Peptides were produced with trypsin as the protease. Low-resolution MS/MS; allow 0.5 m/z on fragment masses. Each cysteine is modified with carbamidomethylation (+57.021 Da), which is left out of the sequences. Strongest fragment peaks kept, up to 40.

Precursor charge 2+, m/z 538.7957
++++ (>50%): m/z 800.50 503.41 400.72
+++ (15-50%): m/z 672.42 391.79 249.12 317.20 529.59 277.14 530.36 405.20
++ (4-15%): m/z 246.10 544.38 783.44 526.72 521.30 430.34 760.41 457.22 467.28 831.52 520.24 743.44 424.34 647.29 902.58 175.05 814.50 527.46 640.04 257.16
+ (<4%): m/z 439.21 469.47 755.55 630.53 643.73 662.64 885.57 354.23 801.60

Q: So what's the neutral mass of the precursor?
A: 1075.577 Da, from (m/z − 1.00728) × 2.

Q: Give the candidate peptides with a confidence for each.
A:
1. YIQQNLAAR - 99%

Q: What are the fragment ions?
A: 175.05 [y(1)], 246.10 [y(2)], 249.12 [a(2)], 277.14 [b(2)], 317.20 [y(3)], 400.72 [y(7)++], 405.20 [b(3)], 430.34 [y(4)], 457.22 [y(8)++], 529.59 [parent-H2O++], 544.38 [y(5)], 647.29 [b(5)], 672.42 [y(6)], 743.44 [b(6)-NH3], 760.41 [b(6)], 783.44 [y(7)-NH3], 800.50 [y(7)], 801.60 [y(7) isotope], 814.50 [b(7)-NH3], 831.52 [b(7)], 885.57 [b(8)-NH3], 902.58 [b(8)]